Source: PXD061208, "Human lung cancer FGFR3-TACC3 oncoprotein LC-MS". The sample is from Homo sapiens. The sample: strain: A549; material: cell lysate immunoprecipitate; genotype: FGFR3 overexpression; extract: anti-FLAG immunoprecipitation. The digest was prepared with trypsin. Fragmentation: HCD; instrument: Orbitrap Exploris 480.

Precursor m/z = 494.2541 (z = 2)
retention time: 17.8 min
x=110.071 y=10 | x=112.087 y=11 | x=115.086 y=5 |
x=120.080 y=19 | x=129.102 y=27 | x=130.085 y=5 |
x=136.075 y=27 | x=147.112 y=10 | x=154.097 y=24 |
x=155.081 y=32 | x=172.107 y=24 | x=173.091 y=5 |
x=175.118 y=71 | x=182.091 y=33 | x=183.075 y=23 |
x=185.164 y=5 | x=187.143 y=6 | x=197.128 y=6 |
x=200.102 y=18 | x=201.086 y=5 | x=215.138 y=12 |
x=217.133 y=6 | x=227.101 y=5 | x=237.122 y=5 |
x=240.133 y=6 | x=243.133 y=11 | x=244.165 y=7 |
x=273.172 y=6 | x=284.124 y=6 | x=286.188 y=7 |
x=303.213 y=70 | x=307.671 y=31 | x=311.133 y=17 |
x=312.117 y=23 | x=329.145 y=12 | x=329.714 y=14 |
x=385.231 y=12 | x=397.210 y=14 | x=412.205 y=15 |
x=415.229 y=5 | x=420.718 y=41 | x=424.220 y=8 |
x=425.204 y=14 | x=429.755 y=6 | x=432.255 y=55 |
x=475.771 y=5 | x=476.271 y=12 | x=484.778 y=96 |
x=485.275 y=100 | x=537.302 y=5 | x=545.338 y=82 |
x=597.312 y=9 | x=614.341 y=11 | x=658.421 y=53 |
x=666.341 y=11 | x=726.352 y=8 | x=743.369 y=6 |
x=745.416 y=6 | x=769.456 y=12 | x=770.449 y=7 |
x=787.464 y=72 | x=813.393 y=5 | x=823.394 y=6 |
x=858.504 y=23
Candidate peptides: {"FPEGPERR": 0.95}
Mods: none; Formula: C43H66N14O13; Theoretical neutral mass: 986.4934 Da; Backbone bonds with an ion: 4 of 7; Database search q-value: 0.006; Precursor neutral mass: 986.494 Da; Stretches of unproven order: G4-R7
Identified fragments:
x=110.071 y=10 "n/a" | x=112.087 y=11 "Imm-R-NH3" | x=115.086 y=5 "n/a" |
x=120.080 y=19 "Imm-F" | x=129.102 y=27 "n/a" | x=130.085 y=5 "n/a" |
x=136.075 y=27 "n/a" | x=147.112 y=10 "n/a" | x=154.097 y=24 "n/a" |
x=155.081 y=32 "n/a" | x=172.107 y=24 "n/a" | x=173.091 y=5 "n/a" |
x=175.118 y=71 "y1" | x=182.091 y=33 "n/a" | x=183.075 y=23 "n/a" |
x=185.164 y=5 "n/a" | x=187.143 y=6 "n/a" | x=197.128 y=6 "n/a" |
x=200.102 y=18 "n/a" | x=201.086 y=5 "n/a" | x=215.138 y=12 "n/a" |
x=217.133 y=6 "a2" | x=227.101 y=5 "n/a" | x=237.122 y=5 "n/a" |
x=240.133 y=6 "n/a" | x=243.133 y=11 "n/a" | x=244.165 y=7 "n/a" |
x=273.172 y=6 "n/a" | x=284.124 y=6 "n/a" | x=286.188 y=7 "n/a" |
x=303.213 y=70 "n/a" | x=307.671 y=31 "y5 2+" | x=311.133 y=17 "n/a" |
x=312.117 y=23 "n/a" | x=329.145 y=12 "n/a" | x=329.714 y=14 "n/a" |
x=385.231 y=12 "n/a" | x=397.210 y=14 "n/a" | x=412.205 y=15 "y7-NH3 2+" |
x=415.229 y=5 "n/a" | x=420.718 y=41 "y7 2+" | x=424.220 y=8 "n/a" |
x=425.204 y=14 "n/a" | x=429.755 y=6 "n/a" | x=432.255 y=55 "n/a" |
x=475.771 y=5 "n/a" | x=476.271 y=12 "n/a" | x=484.778 y=96 "n/a" |
x=485.275 y=100 "n/a" | x=537.302 y=5 "n/a" | x=545.338 y=82 "n/a" |
x=597.312 y=9 "y5-NH3" | x=614.341 y=11 "y5" | x=658.421 y=53 "n/a" |
x=666.341 y=11 "n/a" | x=726.352 y=8 "y6-NH3" | x=743.369 y=6 "y6" |
x=745.416 y=6 "n/a" | x=769.456 y=12 "n/a" | x=770.449 y=7 "n/a" |
x=787.464 y=72 "n/a" | x=813.393 y=5 "b7" | x=823.394 y=6 "y7-NH3" |
x=858.504 y=23 "n/a"
Apparently also in the isolation window: QAELLEKR, charge 2, m/z 493.78; its peaks: 200.102 [b2], 303.213 [y2], 329.145 [b3], 432.255 [y3], 545.338 [y4], 658.421 [y5], 787.464 [y6], 858.504 [y7]